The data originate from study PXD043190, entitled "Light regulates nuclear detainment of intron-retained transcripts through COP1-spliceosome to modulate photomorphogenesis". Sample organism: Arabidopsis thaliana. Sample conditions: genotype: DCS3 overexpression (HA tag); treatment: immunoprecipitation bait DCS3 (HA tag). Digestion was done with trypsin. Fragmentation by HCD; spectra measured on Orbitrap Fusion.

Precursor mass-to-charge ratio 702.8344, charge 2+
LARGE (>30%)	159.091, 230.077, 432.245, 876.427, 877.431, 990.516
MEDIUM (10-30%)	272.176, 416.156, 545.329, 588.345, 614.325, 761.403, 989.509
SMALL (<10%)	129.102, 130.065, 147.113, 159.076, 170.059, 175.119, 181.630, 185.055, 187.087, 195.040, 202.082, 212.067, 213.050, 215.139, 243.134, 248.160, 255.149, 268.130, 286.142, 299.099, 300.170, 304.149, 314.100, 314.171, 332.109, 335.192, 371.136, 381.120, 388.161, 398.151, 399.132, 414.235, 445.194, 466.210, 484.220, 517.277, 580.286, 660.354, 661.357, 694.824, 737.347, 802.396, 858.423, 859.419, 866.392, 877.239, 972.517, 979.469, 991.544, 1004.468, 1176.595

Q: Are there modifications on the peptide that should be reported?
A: No, there is none to report.

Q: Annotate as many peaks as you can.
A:
147.11: y1
248.16: y2
335.19: y3
432.25: y4
545.33: y5
660.35: y6
761.40: y7
876.43: y8
989.51: y9
230.08: b2
416.16: b3
129.10: y1-H2O
414.24: y4-H2O
858.42: y8-H2O
212.07: b2-H2O
213.05: b2-NH3
399.13: b3-NH3
202.08: a2
388.16: a3
268.13: internal PST-H2O
272.18: internal WI-CO
286.14: internal PST
300.17: internal WI
314.10: internal DTD-H2O
332.11: internal DTD
445.19: internal IDTD
159.09: Imm-W

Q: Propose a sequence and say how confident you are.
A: {"DNWIDTDLPSTK": "near certain"}

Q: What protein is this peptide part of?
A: AT4g38690/F20M13_250 (F20M13.250, Q9SZP6), residues 214 to 225.

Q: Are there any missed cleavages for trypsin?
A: No, none.

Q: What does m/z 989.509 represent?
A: It is y9 at m/z 989.509: the last 9 residues (IDTDLPSTK), charge 1+.